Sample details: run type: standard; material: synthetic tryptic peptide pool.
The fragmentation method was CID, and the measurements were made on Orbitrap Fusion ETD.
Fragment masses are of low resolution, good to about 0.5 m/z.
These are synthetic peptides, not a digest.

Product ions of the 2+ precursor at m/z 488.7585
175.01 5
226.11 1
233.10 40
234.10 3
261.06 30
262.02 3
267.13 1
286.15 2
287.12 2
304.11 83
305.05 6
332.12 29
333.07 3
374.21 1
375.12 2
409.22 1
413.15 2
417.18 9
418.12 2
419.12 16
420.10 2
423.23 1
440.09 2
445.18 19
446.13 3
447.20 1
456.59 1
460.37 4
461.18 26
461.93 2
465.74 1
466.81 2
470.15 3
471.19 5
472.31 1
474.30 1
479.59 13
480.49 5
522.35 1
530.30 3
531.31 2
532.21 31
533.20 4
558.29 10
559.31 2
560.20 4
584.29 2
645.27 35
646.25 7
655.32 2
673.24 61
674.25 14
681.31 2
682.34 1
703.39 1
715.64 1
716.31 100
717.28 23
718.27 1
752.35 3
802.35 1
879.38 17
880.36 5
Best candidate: PYALLDER
How sure: 0.99
Molecular formula: C44H69N11O14 | Theoretical neutral mass: 975.5025 Da | Backbone bonds with an ion: 7 of 7 | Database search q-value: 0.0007 | Measured neutral mass: 975.502 Da | Termini: one end was not made by the enzyme | Residues the ladder does not order: none
Fragment ions: 716.31 is y6, 304.11 is y2 or a3, 673.24 is b6, 233.10 is a2, 645.27 is y5, 532.21 is y4, 261.06 is b2, 332.12 is b3, 717.28 is y6 13C, 445.18 is b4, 879.38 is y7, 419.12 is y3, 674.25 is b6 13C, 479.59 is parent-H2O++, 558.29 is b5, 417.18 is a4, 646.25 is y5 13C, 880.36 is y7 13C, 175.01 is y1, 533.20 is y4 13C, 530.30 is a5, 446.13 is b4 13C, 559.31 is b5 13C, 286.15 is y2-H2O, 420.10 is y3 13C